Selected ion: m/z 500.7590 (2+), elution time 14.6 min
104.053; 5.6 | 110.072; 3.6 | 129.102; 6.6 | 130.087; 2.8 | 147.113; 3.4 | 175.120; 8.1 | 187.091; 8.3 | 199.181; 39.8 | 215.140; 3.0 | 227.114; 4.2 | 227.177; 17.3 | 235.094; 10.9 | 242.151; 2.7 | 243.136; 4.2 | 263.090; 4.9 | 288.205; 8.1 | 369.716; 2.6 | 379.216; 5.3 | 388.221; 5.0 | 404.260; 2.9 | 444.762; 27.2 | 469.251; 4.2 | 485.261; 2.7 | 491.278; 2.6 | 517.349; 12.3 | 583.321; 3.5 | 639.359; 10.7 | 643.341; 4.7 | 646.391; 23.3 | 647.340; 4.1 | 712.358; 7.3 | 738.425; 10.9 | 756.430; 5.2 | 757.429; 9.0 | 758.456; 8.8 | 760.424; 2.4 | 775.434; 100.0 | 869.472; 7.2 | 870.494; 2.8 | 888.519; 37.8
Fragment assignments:
| m/z | ion |
|---|---|
| 104.053 | Imm-M |
| 110.072 | Imm-H |
| 129.102 | y1-18 |
| 130.087 | y1-17 |
| 147.113 | y1 |
| 235.094 | a2 |
| 263.090 | b2 |
| 369.716 | y8^2 |
| 469.251 | y5 |
| 639.359 | y7 |
| 738.425 | y8 |
| 869.472 | y9 |
Best hit: MMVGLHGAGK
Confidence: 0.85
Molecular formula: C42H73N13O11S2; Calculated mass: 999.4994 Da; Error: +4.0 ppm; Share of listed intensity explained: 17%; Bonds covered: 5 of 9; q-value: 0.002; Order not fixed by the main ion series: G4-L5, H6-G9

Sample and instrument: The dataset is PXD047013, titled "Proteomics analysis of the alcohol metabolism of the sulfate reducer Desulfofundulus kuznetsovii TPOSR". Source species: Desulfofundulus sp. TPOSR. The sample: strain: TPOSR (DSM 110707); genome: GCF_011393055.1; material: cells; treatment: lactate (20 mM) as electron donor; time: mid-exponential phase. Proteolysis: trypsin. The mass spectrometer used was Orbitrap Exploris 480, with HCD as the fragmentation method.